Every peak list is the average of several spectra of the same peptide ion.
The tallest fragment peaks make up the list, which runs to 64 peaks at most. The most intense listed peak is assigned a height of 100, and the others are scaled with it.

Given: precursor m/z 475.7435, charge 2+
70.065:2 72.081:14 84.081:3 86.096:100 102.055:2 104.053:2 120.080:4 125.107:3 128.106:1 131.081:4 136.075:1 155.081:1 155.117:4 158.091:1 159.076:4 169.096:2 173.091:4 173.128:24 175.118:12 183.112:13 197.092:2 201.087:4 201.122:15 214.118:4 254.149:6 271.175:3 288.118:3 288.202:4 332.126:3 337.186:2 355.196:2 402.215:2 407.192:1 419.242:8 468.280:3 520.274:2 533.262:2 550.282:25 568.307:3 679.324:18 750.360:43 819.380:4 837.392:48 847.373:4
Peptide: LSAEMMLR - confident
PTMs: none
Calculated monoisotopic mass: 949.4725 Da
Matched intensity: 86%
Backbone bonds with an ion: 7 of 7
Protein's organism: Escherichia coli
Annotated peaks:
175.118  y1
288.202  y2
419.242  y3
550.282  y4
679.324  y5
750.360  y6
837.392  y7
201.122  b2
158.091  y1-NH3
271.175  y2-NH3
402.215  y3-NH3
819.380  y7-H2O
183.112  b2-H2O
254.149  b3-H2O
173.128  a2
131.081  int(SA-CO)
159.076  int(SA)
173.091  int(AE-CO)
201.087  int(AE)
288.118  int(SAE)
332.126  int(AEM)
86.096  Imm-L/I
102.055  Imm-E
104.053  Imm-M

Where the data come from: Taxonomy: Escherichia coli. Fragmentation method: HCD.